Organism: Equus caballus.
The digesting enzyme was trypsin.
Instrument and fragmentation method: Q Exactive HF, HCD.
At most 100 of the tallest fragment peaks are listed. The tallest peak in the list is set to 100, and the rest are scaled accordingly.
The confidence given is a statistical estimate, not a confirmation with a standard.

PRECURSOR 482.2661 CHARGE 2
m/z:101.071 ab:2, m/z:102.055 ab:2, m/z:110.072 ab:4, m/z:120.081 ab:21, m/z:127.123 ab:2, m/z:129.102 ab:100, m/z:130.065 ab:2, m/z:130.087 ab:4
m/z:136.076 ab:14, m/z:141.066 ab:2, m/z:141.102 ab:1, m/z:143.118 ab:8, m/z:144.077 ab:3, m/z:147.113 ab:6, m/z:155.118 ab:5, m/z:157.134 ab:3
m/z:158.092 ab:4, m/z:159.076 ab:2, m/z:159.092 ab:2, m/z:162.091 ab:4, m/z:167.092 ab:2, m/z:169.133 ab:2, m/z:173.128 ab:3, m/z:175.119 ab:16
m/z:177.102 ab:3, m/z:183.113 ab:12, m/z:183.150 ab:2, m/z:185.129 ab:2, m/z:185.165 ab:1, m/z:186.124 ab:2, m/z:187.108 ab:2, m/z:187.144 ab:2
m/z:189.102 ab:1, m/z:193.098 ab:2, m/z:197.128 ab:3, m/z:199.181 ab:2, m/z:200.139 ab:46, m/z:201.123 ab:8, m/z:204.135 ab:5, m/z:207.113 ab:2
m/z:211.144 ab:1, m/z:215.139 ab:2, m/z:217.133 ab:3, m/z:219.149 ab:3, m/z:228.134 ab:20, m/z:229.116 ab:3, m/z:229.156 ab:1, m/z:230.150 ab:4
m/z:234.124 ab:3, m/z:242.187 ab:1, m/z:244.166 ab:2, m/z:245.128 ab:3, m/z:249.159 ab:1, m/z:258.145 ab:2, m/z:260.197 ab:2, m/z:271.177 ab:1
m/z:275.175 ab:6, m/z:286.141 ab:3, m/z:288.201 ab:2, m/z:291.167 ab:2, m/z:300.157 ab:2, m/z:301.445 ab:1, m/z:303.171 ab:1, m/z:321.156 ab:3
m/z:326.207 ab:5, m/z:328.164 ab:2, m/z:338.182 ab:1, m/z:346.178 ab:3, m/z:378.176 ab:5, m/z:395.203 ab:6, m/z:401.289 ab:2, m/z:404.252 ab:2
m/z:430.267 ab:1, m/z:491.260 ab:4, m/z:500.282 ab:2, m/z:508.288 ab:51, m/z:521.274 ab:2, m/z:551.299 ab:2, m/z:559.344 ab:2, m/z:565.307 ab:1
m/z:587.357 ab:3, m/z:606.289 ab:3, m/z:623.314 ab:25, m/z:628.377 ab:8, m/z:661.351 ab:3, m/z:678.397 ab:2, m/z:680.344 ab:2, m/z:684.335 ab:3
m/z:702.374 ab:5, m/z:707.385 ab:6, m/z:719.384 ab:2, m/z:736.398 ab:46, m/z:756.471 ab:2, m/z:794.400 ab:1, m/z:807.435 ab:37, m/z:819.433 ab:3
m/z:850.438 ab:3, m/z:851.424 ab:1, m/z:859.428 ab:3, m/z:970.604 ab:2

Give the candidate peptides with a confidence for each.
IGDIGLGYR
ID confidence: 0.99
Lower-ranked matches: none in contention

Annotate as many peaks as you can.
508.288 = y4, 175.119 = y1, 136.076 = imm(Y), 143.118 = a2, 395.203 = y3, 378.176 = y3-NH3, 158.092 = y1-NH3, 491.260 = y4-NH3, 321.156 = y2-NH3, 286.141 = b3, 850.438 = y8, 258.145 = a3, 678.397 = y6, 565.307 = y5, 338.182 = y2

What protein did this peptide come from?
Microtubule associated protein 10 (MAP10, F7DHV1), residues 187 to 195.

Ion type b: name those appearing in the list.
b3.

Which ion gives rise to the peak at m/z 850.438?
The peak at m/z 850.438 is assigned to y8, which represents the last 8 residues (GDIGLGYR), charge 1+.